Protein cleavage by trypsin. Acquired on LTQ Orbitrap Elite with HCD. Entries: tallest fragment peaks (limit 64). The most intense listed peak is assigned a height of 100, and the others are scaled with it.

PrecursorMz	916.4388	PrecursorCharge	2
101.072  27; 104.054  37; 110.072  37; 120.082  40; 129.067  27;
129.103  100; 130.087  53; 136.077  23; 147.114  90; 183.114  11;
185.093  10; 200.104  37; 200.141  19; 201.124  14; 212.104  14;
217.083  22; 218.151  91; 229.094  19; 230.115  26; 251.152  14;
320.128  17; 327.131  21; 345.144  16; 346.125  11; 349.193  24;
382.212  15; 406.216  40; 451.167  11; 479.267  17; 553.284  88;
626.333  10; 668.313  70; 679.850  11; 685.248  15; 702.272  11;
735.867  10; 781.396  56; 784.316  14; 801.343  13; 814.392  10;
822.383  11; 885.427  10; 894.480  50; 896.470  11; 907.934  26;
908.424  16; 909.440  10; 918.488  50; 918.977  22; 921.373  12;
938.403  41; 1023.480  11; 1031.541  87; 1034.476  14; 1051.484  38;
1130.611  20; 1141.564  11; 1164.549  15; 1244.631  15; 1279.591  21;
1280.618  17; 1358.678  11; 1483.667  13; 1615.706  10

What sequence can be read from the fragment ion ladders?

With a charge of 2+, the precursor at m/z 916.4388 amounts to 1830.863 Da as a neutral molecule.

Series: y; read from: C-terminus; start: water plus a proton (19.018):
y1 147.114: +128.096 = K
y2 218.151: +71.037 = A
y3 349.193: +131.042 = M
y4 406.216: +57.023 = G
y5 553.284: +147.068 = F
y6 668.313: +115.029 = D
y7 781.396: +113.083 = L/I
y8 894.480: +113.084 = L/I
y9 1031.541: +137.061 = H
y10 1130.611: +99.070 = V
How far from the last y ion to MH+? 701.26 = an unread stretch

Beginning at a proton (1.007), read the b ions from the N-terminus:
b? 129.067: +128.060 = maybe Q, or A + G; order not shown
b? 230.115: +101.048 = T
b? 345.144: +115.029 = D
b? 702.272: +357.128 = an unread stretch
b? 801.343: +99.071 = V
b? 938.403: +137.060 = H
b? 1051.484: +113.081 = L/I
b? 1279.591: +228.107 = maybe D + L/I, or E + V, or M + P; order not shown

Putting the steps together: <128.060>TD<357.128>VHLLDFGMAK. This is not a full sequence. Read L as L or I.

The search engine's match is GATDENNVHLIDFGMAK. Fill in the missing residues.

- GA: calculated 128.059, observed 128.060
- ENN: calculated 357.128, observed 357.128
Peptide mass: 1830.857 Da (calculated).

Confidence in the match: near certain, 99%
Peak identities: 147.114 [y1], 218.151 [y2], 349.193 [y3], 406.216 [y4], 553.284 [y5], 668.313 [y6], 781.396 [y7], 894.480 [y8], 1031.541 [y9], 1130.611 [y10], 679.850 [y12++], 129.067 [b2], 230.115 [b3], 345.144 [b4], 702.272 [b7], 801.343 [b8], 938.403 [b9], 1051.484 [b10], 1279.591 [b12], 129.103 [y1-H2O], 130.087 [y1-NH3], 200.141 [y2-H2O], 201.124 [y2-NH3], 735.867 [y13-NH3++], 212.104 [b3-H2O], 327.131 [b4-H2O], 685.248 [b7-NH3], 784.316 [b8-NH3], 921.373 [b9-NH3], 101.072 [a2], 907.934 [precursor-NH3++], 217.083 [int. TD], 229.094 [int. NN], 251.152 [int. HL], 320.128 [int. DFG], 346.125 [int. TDE], 451.167 [int. DFGM], 479.267 [int. HLID], 104.054 [immonium M], 110.072 [immonium H], 120.082 [immonium F]